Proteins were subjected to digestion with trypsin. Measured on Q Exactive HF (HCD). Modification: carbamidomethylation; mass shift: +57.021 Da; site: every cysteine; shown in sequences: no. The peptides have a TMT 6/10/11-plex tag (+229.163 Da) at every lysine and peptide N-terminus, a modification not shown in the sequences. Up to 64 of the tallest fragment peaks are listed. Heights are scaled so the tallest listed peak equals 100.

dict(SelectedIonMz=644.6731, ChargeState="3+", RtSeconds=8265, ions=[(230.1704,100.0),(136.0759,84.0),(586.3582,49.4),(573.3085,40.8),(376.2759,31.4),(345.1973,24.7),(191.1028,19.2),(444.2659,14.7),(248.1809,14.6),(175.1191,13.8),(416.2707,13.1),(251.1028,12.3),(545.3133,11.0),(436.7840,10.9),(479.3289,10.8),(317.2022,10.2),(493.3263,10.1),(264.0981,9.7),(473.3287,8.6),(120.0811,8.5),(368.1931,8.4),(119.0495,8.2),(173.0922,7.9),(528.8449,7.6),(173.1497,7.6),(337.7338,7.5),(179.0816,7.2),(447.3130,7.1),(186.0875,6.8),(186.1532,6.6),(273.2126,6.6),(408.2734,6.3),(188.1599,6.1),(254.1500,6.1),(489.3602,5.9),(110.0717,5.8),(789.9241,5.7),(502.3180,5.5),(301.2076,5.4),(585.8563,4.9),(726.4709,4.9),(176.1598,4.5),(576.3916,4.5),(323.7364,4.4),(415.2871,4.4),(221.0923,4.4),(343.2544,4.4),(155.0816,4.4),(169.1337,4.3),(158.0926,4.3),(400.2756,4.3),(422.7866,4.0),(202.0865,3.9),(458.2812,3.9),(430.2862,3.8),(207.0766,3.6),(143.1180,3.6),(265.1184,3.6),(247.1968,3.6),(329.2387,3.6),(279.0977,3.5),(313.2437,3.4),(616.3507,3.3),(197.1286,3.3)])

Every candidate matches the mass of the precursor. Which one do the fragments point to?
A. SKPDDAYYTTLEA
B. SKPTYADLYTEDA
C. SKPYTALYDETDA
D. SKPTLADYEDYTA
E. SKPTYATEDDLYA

Option D. Matching the b and y ions to the spectrum gives 2 for A, 3 for B, 2 for C, 8 for D and 3 for E.

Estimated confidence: very strong, 99%
Annotated peaks: 230.1704 [whole tag], 136.0759 [imm(Y)], 586.3582 [b7^2], 191.1028 [y2], 436.7840 [b4^2], 317.2022 [b1], 493.3263 [b5^2], 173.0922 [y2-18], 528.8449 [b6^2], 337.7338 [b2^2], 789.9241 [b10^2]